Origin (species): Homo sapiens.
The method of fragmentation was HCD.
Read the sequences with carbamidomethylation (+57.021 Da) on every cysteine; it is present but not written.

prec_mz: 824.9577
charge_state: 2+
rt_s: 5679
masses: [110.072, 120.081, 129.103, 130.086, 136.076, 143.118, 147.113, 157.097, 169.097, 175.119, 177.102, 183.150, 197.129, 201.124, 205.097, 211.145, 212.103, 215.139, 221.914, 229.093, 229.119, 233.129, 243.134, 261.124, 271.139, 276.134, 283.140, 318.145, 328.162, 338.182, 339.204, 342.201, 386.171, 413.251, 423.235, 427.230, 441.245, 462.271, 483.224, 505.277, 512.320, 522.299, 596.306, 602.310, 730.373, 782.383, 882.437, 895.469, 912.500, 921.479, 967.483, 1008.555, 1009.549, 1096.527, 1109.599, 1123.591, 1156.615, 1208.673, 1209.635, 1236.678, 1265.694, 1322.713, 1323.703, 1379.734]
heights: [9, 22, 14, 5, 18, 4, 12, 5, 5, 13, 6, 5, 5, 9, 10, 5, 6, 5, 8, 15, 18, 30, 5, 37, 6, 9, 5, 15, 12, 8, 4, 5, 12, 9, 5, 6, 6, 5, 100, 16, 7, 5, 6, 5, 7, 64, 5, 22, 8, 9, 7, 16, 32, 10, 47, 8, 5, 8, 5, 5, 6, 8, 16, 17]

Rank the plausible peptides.
VGIGGGVTLLPAFEYR (prob. 99%)

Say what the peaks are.
  782.383 y6
  1109.599 y9
  120.081 imm(F)
  895.469 y7
  136.076 imm(Y)
  1379.734 y13
  1008.555 y8
  129.103 a2
  175.119 y1
  413.251 a6
  1208.673 y10
  338.182 y2
  1322.713 y12
  1265.694 y11
  271.139 int(GGGV)
  441.245 b6
  522.299 b7-H2O
  423.235 b6-H2O
  157.097 b2

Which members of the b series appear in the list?
b2 and b6.

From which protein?
Protein MON2 homolog (MON2, Q7Z3U7), residues 433 to 448.